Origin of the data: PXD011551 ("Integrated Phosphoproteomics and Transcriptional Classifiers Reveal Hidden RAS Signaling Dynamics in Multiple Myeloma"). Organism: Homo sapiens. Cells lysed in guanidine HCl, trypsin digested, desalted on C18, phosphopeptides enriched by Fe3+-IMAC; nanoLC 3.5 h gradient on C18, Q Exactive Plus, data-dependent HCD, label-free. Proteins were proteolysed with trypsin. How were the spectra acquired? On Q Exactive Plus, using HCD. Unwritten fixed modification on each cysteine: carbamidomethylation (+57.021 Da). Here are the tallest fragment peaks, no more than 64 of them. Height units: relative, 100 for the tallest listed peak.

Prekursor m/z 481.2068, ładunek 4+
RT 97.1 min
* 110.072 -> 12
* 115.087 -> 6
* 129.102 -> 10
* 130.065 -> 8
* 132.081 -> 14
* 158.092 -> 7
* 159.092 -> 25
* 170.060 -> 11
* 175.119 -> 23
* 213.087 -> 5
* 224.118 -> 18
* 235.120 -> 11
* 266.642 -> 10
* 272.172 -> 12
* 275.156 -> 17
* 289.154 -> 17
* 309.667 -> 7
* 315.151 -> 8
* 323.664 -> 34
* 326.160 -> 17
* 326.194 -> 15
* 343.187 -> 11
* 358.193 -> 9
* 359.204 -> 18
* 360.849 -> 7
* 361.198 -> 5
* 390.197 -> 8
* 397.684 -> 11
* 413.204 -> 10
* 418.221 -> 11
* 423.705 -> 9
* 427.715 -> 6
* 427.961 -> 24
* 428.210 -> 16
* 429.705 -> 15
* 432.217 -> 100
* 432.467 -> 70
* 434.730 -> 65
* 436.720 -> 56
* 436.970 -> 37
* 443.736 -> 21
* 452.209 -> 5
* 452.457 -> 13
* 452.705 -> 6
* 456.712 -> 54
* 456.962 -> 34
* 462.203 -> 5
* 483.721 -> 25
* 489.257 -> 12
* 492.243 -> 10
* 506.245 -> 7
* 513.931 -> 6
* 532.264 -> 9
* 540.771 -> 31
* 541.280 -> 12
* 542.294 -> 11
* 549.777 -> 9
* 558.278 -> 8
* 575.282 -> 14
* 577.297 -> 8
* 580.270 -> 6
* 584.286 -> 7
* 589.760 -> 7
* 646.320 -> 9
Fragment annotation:
m/z 175.12: y1
m/z 361.20: y2
m/z 418.22: y3
m/z 489.26: y4
m/z 483.72: y8^2
m/z 589.76: y10^2
m/z 343.19: b2
m/z 577.30: b4
m/z 289.15: b4^2
m/z 158.09: y1-NH3
m/z 558.28: y5-H3PO4
m/z 434.73: y8-H3PO4^2
m/z 492.24: y9-H3PO4^2
m/z 540.77: y10-H3PO4^2
m/z 326.16: b2-NH3
m/z 646.32: b5-H3PO4
m/z 323.66: b5-H3PO4^2
m/z 429.71: b7-H3PO4^2
m/z 456.71: parent-H3PO4^4
m/z 110.07: imm(H)
m/z 159.09: imm(W)
m/z 456.96: parent-H3PO4^4 13C
Peptide matches:
1. WRPHS[Phospho]PDGPRS[Phospho]AGWR | 0.99
Molecular formula: C78H114N28O26P2
Intensity explained: 40%
Bond coverage: 8 of 14
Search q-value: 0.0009
Protein's organism: Homo sapiens
Residues whose order the peaks leave open: W1-R2, P3-H4, P6-D7, G8-S11